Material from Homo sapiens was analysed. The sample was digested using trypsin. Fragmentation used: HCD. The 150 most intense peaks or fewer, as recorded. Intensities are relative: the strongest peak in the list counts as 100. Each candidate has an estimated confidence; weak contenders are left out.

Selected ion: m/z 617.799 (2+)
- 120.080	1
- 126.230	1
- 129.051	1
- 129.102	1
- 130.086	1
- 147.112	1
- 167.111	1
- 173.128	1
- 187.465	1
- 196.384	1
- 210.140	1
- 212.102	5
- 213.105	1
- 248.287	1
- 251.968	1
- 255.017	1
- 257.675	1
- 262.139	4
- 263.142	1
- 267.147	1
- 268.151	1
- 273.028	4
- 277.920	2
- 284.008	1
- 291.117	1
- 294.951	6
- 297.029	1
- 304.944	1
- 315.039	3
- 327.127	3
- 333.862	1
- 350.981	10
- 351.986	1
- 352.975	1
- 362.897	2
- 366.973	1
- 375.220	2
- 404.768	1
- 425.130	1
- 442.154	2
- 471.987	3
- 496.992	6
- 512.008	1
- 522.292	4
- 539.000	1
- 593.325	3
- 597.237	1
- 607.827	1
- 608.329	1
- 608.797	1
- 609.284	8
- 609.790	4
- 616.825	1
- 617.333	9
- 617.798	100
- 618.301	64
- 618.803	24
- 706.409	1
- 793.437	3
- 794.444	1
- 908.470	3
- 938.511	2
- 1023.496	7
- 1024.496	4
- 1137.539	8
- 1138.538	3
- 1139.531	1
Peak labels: imm(F) = 120.080 | y1-H2O = 129.102 | y1-NH3 = 130.086 | y1 = 147.112 | b2 = 212.102 | b2 iso1 = 213.105 | y2 = 262.139 | y2 iso1 = 263.142 | b3 = 327.127 | y3 = 375.220 | b4-NH3 = 425.130 | b4 = 442.154 | y4 = 522.292 | y5 = 593.325 | precursor-H2O++ = 608.797 | precursor-NH3++ = 609.284 | precursor-NH3++ iso1 = 609.790 | precursor++ = 617.798 | precursor++ iso1 = 618.301 | precursor++ iso2 = 618.803 | y6 = 706.409 | y7 = 793.437 | y7 iso1 = 794.444 | y8 = 908.470 | y9 = 1023.496 | y9 iso1 = 1024.496 | y10 = 1137.539 | y10 iso1 = 1138.538 | y10 iso2 = 1139.531
Proposed sequence: PNDDSLAFLDK (almost certain)
Modifications: none; Formula: C54H83N13O20; Source protein: IQ motif and ubiquitin-like domain-containing protein (IQUB, Q8NA54); Residues: 104-114; Organism: Homo sapiens; Observed mass: 1233.583 Da